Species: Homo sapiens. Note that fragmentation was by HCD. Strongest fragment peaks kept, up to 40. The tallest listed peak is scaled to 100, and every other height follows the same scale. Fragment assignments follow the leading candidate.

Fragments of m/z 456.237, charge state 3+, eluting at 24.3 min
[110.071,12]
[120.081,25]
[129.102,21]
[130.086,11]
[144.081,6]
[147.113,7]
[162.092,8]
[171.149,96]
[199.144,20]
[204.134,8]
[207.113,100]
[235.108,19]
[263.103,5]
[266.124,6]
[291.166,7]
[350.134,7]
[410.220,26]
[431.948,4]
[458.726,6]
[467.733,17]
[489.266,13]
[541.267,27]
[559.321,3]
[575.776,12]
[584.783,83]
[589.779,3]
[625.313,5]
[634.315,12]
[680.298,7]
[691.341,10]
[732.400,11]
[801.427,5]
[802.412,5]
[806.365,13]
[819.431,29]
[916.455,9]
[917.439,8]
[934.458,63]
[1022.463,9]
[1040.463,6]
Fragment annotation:
- imm(F), 120.081
- y(1)-18, 129.102
- y(1)-17, 130.086
- y(1), 147.113
- a(2), 171.149
- b(2), 199.144
- y(2), 204.134
- int. SF-28, 207.113
- int. SF, 235.108
- int. FD, 263.103
- y(3), 291.166
- int. SFD, 350.134
- y(8)^2, 410.220
- y(9)-18^2, 458.726
- y(9)^2, 467.733
- y(5), 489.266
- y(10)^2, 541.267
- y(11)-18^2, 575.776
- y(11)^2, 584.783
- y(12)-18^2, 625.313
- y(12)^2, 634.315
- y(7), 732.400
- y(8)-18, 801.427
- y(8)-17, 802.412
- y(8), 819.431
- y(9)-18, 916.455
- y(9)-17, 917.439
- y(9), 934.458
Possible sequences:
- VVSFDSSRPTSGK, confident, 99%
Mods: none
Formula: C58H95N17O21
Calculated monoisotopic mass: 1365.6888 Da
Bonds covered: 10 of 12
Source protein: Zinc finger protein Aiolos (IKZF3, Q9UKT9)
Protein positions: 105-117
Species: Homo sapiens
Precursor neutral mass: 1365.689 Da
Stretches of unproven order: S7-R8, P9-T10